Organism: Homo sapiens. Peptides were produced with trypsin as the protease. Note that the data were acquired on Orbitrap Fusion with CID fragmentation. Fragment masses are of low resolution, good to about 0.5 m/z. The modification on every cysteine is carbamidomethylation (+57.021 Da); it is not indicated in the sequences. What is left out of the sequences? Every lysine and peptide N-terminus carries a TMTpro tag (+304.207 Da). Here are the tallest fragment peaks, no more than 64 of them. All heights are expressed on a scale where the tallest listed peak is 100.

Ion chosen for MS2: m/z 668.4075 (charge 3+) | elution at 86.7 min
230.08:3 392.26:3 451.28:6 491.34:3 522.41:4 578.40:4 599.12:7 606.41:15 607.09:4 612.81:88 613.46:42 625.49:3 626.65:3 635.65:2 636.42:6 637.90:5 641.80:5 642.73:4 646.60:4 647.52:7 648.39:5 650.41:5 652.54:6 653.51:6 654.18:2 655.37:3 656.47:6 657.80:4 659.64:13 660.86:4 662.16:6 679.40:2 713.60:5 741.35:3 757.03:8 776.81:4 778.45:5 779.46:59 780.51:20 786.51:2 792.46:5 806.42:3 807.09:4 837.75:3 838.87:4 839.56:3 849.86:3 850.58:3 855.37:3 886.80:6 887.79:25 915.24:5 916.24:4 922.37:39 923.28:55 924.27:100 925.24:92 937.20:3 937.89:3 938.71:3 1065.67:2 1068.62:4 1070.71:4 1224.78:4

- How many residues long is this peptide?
  The peptide is 10 residues long.

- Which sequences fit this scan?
  SVSTLKPCAK
ID confidence: 0.99

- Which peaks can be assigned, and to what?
  612.81 b6^2+, 779.46 y4, 780.51 y4 isotope, 606.41 y5^2+, 757.03 y8^2+, 451.28 y1, 792.46 b5, 713.60 y7^2+, 1224.78 b6, 522.41 y2, 578.40 b3, 392.26 b1, 491.34 b2, 679.40 b4

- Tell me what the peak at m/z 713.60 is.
  m/z 713.60 = y7^2+; the last 7 residues (TLKPCAK), charge 2+.

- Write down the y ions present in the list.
  y1, y2, y4, y5, y7 and y8.

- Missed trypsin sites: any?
  No missed cleavages.